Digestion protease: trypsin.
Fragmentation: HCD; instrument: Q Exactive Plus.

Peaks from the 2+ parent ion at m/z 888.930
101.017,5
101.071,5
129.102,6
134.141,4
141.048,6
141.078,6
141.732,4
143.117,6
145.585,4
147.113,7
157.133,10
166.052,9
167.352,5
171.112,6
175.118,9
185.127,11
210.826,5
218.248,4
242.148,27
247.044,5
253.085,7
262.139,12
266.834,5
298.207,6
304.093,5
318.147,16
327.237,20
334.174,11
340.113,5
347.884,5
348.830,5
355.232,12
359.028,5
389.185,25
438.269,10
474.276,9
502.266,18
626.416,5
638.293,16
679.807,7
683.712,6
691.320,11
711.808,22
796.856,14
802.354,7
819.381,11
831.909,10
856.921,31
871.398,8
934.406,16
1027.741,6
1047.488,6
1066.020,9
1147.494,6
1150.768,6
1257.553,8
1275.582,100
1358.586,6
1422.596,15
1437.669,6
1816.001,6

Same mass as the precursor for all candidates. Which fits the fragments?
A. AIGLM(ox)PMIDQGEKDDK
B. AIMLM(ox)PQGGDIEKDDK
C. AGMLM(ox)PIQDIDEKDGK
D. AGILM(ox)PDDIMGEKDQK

A fits best.

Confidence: 0.99
Fragment matches: 101.071 Imm-Q, 129.102 y_1-H2O, 143.117 int IG-CO, 147.113 y_1, 157.133 a_2, 171.112 int IG, 185.127 b_2, 242.148 b_3, 262.139 y_2, 318.147 int GLM(ox), 327.237 a_4, 355.232 b_4, 438.269 b_5-CH4SO, 502.266 b_5, 638.293 y_11 2+, 679.807 y_12-CH4SO 2+, 691.320 y_6, 711.808 y_12 2+, 796.856 y_14 2+, 802.354 y_7-NH3, 819.381 y_7, 856.921 p-CH4SO 2+, 934.406 y_8, 1047.488 y_9, 1257.553 y_11-H2O, 1275.582 y_11, 1422.596 y_12